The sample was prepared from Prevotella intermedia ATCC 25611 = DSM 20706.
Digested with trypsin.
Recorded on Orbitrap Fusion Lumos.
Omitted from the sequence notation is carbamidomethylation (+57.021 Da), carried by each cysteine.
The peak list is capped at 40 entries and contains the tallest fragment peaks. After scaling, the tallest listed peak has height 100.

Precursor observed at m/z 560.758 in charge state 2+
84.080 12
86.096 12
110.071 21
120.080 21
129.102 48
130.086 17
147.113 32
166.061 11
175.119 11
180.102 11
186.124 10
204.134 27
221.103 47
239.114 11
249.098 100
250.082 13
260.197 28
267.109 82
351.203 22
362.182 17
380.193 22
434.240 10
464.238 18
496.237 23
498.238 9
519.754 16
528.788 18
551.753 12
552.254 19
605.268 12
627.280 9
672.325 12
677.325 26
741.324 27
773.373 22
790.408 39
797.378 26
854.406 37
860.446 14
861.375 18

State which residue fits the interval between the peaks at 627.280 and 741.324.
Observed 114.044, residue mass 114.043, matched to asparagine (N).

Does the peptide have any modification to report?
Yes. Reportable: oxidation on M6.

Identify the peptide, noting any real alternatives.
EHLNEM(+15.99)FGK
Posterior probability: 0.99

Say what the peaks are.
249.098  b2-H2O+
267.109  b2+
129.102  y1-H2O+
790.408  y7-CH4SO+
854.406  y7+
147.113  y1+
204.134  y2+
741.324  y6+
677.325  y6-CH4SO+
496.237  y8++
380.193  b3+
351.203  y3+
120.080  immonium F
110.071  immonium H
464.238  y8-CH4SO++
362.182  b3-H2O+
130.086  y1-NH3+
605.268  b5-H2O+
551.753  precursor-H2O++
84.080  immonium K-NH3
86.096  immonium L/I
239.114  a2+
434.240  y4-CH4SO+
186.124  y2-H2O+
498.238  y4+
627.280  y5+

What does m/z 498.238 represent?
m/z 498.238 represents y4+, namely the last 4 residues (MFGK), charge 1+.

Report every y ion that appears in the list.
y1, y2, y3, y4, y5, y6, y7 and y8.

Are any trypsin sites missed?
There are none.